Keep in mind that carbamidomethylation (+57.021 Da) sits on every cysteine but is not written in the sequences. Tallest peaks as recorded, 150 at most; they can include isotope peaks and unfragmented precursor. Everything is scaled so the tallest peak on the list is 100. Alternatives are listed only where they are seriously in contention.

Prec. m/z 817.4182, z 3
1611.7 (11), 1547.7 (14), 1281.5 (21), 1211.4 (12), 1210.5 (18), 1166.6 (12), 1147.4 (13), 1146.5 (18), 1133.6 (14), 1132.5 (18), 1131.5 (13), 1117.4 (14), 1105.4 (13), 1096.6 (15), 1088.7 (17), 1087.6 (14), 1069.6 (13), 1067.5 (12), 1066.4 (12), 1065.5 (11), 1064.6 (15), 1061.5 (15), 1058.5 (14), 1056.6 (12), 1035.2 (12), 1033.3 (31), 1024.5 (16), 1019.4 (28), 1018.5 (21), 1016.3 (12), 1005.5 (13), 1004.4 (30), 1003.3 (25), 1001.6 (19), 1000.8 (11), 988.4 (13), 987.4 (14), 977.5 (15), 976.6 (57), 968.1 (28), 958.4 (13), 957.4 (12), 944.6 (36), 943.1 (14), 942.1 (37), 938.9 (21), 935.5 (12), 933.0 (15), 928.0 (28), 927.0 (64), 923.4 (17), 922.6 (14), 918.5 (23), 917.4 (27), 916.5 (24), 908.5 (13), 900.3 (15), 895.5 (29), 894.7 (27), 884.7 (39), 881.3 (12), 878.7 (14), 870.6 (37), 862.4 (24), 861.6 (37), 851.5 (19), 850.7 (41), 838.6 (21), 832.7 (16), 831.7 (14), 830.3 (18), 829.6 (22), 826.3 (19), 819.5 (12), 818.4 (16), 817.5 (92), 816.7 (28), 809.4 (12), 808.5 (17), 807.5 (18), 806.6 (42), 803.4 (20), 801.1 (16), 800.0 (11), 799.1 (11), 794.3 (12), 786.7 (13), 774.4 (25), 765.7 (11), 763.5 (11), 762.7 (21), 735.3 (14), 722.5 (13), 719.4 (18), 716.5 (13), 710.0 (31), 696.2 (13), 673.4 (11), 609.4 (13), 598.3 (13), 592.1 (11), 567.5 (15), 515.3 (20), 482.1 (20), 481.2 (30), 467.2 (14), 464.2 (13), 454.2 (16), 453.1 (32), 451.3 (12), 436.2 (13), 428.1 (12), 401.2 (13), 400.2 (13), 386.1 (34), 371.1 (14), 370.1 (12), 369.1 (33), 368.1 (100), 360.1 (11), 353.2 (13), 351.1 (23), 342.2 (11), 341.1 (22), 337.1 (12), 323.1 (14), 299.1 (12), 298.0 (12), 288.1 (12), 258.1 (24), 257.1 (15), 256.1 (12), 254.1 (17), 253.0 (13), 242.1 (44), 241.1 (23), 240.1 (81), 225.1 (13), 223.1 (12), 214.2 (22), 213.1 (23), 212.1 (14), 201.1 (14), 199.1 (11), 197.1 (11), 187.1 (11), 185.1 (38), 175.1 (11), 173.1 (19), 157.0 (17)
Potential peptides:
  EQQIVIQSSGGLSK(+8.01)DDIENM(+15.99)VK(+8.01), almost certain, 99%
PTMs: a heavy SILAC label on K14, oxidation on M20 and a heavy SILAC label on K22; Calculated mass: 2449.2341 Da; Mass error: -0.5 ppm; Bonds covered: 12 of 21; Source protein: Stress-70 protein, mitochondrial (HSPA9, P38646); Position in protein: 542-563; Protein's organism: Homo sapiens; Stretches of unproven order: E1-Q2, G10-L12, S13-K14, D15-E18, V21-K22
Assignments: 254.1 = y2 +VK(+8.01) | 401.2 = y3 +M(+15.99) | 515.3 = y4 +N | 987.4 = y8 | 1210.5 = y10 +SK(+8.01) | 719.4 = y13++ +GGL | 1611.7 = y15 +SS | 806.6 = y15++ | 870.6 = y16++ +Q | 927.0 = y17++ +I | 976.6 = y18++ +V | 1033.3 = y19++ +I | 258.1 = b2 +EQ | 386.1 = b3 +Q | 598.3 = b5 +IV | 240.1 = b2-H2O | 368.1 = b3-H2O | 369.1 = b3-H2O iso1 | 1211.4 = y10 iso1

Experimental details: The sample analysed here came from Homo sapiens. Measurements were performed with Orbitrap Fusion as the instrument. The fragment scans are low resolution (about ±0.5 m/z).